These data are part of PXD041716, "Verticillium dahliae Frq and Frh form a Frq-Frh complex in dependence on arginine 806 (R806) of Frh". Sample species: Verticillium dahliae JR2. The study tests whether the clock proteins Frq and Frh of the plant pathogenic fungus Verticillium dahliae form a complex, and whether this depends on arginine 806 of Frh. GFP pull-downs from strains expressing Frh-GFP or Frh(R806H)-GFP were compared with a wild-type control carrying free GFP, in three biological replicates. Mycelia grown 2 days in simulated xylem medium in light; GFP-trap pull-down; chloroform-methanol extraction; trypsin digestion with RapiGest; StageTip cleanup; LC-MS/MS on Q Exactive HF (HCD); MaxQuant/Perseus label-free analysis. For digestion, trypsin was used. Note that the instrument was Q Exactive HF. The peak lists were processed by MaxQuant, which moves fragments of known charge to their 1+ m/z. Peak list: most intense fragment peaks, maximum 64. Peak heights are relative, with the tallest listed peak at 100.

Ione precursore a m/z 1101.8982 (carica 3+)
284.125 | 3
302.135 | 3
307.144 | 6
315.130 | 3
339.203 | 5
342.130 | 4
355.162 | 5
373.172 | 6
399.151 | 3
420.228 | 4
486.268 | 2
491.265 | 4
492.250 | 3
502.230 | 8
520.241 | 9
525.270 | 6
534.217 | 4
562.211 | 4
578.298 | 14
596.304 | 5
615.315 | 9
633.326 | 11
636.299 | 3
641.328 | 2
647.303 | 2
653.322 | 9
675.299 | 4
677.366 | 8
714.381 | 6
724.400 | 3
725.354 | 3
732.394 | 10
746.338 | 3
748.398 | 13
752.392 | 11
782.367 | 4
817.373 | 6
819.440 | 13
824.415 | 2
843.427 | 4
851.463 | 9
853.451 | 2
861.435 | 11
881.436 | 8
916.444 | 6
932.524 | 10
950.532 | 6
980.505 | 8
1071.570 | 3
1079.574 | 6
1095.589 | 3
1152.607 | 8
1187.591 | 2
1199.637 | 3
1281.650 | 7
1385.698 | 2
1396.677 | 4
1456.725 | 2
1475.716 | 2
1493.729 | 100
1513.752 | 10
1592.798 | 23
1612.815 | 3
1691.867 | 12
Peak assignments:
mz,ion
1493.729,y(14)
1592.798,y(15)
578.298,y(5)
748.398,y(7)
819.440,y(8)
1691.867,y(16)
861.435,b(8)
633.326,b(6)
932.524,y(9)
1513.752,b(15)
732.394,b(7)
520.241,b(5)
615.315,b(6)-H2O
502.230,b(5)-H2O
1152.607,y(11)
677.366,y(6)
1281.650,y(12)
714.381,b(7)-H2O
307.144,y(2)
525.270,internal PIQGE
373.172,b(4)
596.304,internal PIQGEA
355.162,b(4)-H2O
339.203,internal PIQ
843.427,b(8)-H2O
342.130,internal PDE
562.211,internal PDEGY
675.299,internal PDEGYL
420.228,y(3)
491.265,y(4)
1396.677,y(13)
284.125,b(3)-H2O
1612.815,b(16)
1095.589,y(10)
1071.570,b(10)
302.135,b(3)
1199.637,b(11)
315.130,internal QGE
399.151,internal PDEG
1475.716,y(14)-H2O
1385.698,b(13)
641.328,y(12)++
1456.725,b(14)
Plausible peptides:
#1 ETAAFIVEPIQGEAGVVVPDEGYLAAVSALC[Carbamidomethyl]K - 0.99
Modified residues: carbamidomethylation on C31
Chemical formula: C148H235N35O48S
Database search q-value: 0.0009
Protein match: Ornithine aminotransferase (BJF96_g1823, A0A2J8F4Y4)
Position in protein: 217-248
Species: Verticillium dahliae
Order not fixed by the main ion series: E1-A3, P9-I10, G12-E13, C31-K32